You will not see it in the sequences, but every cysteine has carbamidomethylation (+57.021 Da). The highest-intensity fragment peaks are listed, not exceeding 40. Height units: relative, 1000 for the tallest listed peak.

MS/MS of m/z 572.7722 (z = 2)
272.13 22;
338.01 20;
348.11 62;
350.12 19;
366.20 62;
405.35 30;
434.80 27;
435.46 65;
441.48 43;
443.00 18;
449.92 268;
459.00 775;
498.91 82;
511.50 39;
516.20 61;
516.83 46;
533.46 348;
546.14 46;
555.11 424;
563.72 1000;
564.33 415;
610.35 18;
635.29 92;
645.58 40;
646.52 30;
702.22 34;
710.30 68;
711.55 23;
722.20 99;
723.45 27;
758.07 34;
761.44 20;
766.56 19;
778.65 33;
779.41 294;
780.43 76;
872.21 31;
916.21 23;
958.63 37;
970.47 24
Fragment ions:
- 348.11: b3-H2O
- 366.20: b3
- 449.92: y8-H2O++
- 459.00: y8++
- 516.20: y9++
- 563.72: precursor-H2O++
- 635.29: y5
- 710.30: b7
- 722.20: y6
- 761.44: y7-H2O
- 779.41: y7
- 780.43: y7 isotope
- 970.47: b9
Top hit: LDHGSGE(+14.02)PYR [0.85]
Share of listed intensity explained: 59%; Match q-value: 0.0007; Protein: TSC22 domain family protein 2 (TSC22D2, O75157); Protein positions: 167-176; Observed mass: 1143.530 Da; Residues the ladder does not order: G6-E7, P8-Y9

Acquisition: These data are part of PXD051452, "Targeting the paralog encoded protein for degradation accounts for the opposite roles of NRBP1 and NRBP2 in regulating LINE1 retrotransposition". Sample from Homo sapiens. The study asks how the paralogous pseudokinases NRBP1 and NRBP2 regulate LINE1 retrotransposition. Endogenous NRBP1/2 was immunoprecipitated from MCF-7 cells with an antibody recognising both proteins and compared with a normal rabbit IgG control, in three replicates, to define the interactome. The sample: strain: MCF-7; material: cells; extract: immunoprecipitate, in-gel trypsin digest. The digestion used trypsin. Fragments were measured at unit resolution, so match them within 0.5 m/z.